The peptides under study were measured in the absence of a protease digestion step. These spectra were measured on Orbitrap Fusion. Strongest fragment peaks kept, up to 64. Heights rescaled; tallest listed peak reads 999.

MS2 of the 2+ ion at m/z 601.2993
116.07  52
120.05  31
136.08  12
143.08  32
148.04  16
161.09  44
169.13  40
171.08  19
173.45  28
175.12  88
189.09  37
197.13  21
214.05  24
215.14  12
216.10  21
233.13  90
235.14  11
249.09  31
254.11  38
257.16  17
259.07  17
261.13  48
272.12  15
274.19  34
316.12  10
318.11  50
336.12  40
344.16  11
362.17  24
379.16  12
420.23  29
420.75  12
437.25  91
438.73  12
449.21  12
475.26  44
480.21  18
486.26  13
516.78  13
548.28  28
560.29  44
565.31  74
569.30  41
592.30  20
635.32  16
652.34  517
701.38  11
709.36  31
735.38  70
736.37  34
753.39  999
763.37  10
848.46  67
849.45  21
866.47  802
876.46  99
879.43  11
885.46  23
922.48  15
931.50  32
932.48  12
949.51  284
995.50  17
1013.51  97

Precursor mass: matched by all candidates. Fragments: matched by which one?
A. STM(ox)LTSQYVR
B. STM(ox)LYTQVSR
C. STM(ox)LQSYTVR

STM(ox)LTSQYVR, option A.

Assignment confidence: confident
Peak assignments:
136.08 → imm. Y
161.09 → a2
171.08 → b2-H2O
175.12 → y1
189.09 → b2
197.13 → int(LT-H2O)
215.14 → int(LT)
216.10 → int(SQ)
233.13 → int(M(ox)L-CO)
249.09 → int(TM(ox))
257.16 → y2-NH3
261.13 → int(M(ox)L)
272.12 → b3-CH4SO
274.19 → y2
318.11 → b3-H2O
336.12 → b3
344.16 → int(TM(ox)L-H2O)
362.17 → int(TM(ox)L)
379.16 → int(SQY)
420.23 → y3-NH3
437.25 → y3
449.21 → b4
480.21 → int(TSQY)
486.26 → b5-CH4SO
548.28 → y4-NH3
565.31 → y4
569.30 → p-CH4SO^2+
592.30 → p-H2O^2+
635.32 → y5-NH3
652.34 → y5
735.38 → y6-H2O
736.37 → y6-NH3
753.39 → y6
848.46 → y7-H2O
849.45 → y7-NH3
866.47 → y7
949.51 → y8-CH4SO
995.50 → y8-H2O
1013.51 → y8